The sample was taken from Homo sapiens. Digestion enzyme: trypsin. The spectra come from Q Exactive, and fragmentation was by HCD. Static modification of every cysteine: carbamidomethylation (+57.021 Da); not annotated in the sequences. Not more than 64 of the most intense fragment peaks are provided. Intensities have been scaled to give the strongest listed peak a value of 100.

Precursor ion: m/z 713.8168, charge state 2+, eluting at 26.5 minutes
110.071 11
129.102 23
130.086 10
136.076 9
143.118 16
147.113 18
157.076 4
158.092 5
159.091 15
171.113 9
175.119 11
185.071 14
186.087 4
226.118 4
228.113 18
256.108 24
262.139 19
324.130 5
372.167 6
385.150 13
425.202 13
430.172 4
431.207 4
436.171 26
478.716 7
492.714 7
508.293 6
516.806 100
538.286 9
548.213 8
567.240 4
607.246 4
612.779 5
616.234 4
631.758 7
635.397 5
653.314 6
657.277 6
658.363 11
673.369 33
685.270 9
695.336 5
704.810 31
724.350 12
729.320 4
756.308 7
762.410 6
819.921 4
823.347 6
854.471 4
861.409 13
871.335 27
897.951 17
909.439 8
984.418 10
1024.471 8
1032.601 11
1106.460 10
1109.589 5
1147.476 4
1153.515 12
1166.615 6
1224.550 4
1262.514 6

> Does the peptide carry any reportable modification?
Yes, the peptide has oxidation on W1.

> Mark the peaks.
| m/z | ion |
|---|---|
| 147.113 | y1 |
| 262.139 | y2 |
| 425.202 | y3 |
| 538.286 | y4 |
| 653.314 | y5 |
| 724.350 | y6 |
| 861.409 | y7 |
| 431.207 | y7²⁺ |
| 1024.471 | y8 |
| 1153.515 | y9 |
| 1224.550 | y10 |
| 612.779 | y10²⁺ |
| 129.102 | y1-H2O |
| 130.086 | y1-NH3 |
| 256.108 | b2-H2O |
| 385.150 | b3-H2O |
| 548.213 | b4-H2O |
| 685.270 | b5-H2O |
| 756.308 | b6-H2O |
| 871.335 | b7-H2O |
| 436.171 | b7-H2O²⁺ |
| 984.418 | b8-H2O |
| 492.714 | b8-H2O²⁺ |
| 1147.476 | b9-H2O |
| 1262.514 | b10-H2O |
| 631.758 | b10-H2O²⁺ |
| 704.810 | precursor-H2O²⁺ |
| 324.130 | int HAD |
| 372.167 | int YHA |
| 430.172 | int EYH |
| 110.071 | immonium H |
| 136.076 | immonium Y |
| 159.091 | immonium W |

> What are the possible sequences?
W[Oxidation]AEYHADIYDK, probability 90%

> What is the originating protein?
14 kDa phosphohistidine phosphatase (PHPT1, Q9NRX4), residues 49 to 59.

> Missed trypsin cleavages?
Zero missed sites.